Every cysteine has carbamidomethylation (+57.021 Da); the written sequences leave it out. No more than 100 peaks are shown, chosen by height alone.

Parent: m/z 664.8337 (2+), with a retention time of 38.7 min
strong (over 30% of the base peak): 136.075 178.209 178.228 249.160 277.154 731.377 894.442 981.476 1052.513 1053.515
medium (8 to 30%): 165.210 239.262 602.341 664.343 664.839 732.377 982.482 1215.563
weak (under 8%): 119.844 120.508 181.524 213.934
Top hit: LYASYEK[GG]QGR 0.99
Calculated monoisotopic mass: 1327.6521 Da | Mass error: +0.6 ppm | Cleavages seen: 6 of 9 | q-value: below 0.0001 | Protein match: Ribonucleoside-diphosphate reductase large subunit (RRM1, P23921) | Residues: 370-379 | Neutral mass: 1327.653 Da | Order taken from the database: K7-R10
Ions assigned: Y immonium at 136.075; a2 at 249.160; b2 at 277.154; y4 at 602.341; y5 at 731.377; y5 iso1 at 732.377; y6 at 894.442; y7 at 981.476; y7 iso1 at 982.482; y8 at 1052.513; y8 iso1 at 1053.515; y9 at 1215.563

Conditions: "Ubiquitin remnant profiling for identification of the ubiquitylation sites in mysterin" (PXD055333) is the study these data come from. Sample organism: Homo sapiens. Conditions of this sample: strain: HEK293T; material: cells; genotype: mysterin RING finger mutant (H4014N) overexpression; extract: K-ε-GG ubiquitin remnant peptide enrichment. enzyme=trypsin. Acquisition details: instrument Orbitrap Fusion Lumos, fragmentation HCD.